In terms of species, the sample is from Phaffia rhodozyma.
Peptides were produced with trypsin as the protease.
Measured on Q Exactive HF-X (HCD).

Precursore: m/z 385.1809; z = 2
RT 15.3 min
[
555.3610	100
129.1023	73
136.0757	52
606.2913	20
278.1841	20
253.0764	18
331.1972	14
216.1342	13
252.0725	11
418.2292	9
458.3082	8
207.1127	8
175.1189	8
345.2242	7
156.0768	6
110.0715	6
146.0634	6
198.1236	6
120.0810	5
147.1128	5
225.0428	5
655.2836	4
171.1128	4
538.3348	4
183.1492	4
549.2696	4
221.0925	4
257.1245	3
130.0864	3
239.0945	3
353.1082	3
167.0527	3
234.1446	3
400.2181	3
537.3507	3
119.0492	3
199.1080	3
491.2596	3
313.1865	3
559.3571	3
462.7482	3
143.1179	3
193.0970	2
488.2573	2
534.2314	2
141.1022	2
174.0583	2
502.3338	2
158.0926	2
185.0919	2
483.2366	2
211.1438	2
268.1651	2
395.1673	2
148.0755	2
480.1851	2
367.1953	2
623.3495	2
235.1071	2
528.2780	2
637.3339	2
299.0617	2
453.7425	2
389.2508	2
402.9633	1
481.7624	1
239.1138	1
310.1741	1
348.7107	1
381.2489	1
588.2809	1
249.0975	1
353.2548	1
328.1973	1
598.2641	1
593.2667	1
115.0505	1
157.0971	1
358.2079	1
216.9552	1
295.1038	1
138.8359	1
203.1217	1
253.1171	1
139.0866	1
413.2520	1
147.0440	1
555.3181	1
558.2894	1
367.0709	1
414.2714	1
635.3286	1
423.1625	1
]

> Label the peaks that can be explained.
129.1023 y1-H2O
130.0864 y1-NH3
136.0757 imm. Y
147.1128 y1
193.0970 a2
216.1342 y2-H2O
221.0925 b2
234.1446 y2
313.1865 y3-H2O
331.1972 y3
400.2181 y4-H2O
418.2292 y4
549.2696 y5
588.2809 y6-H2O
606.2913 y6

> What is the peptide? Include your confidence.
YGMSPSK, probability 99%

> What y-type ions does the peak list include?
y1, y2, y3, y4, y5 and y6.

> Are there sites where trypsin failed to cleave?
No.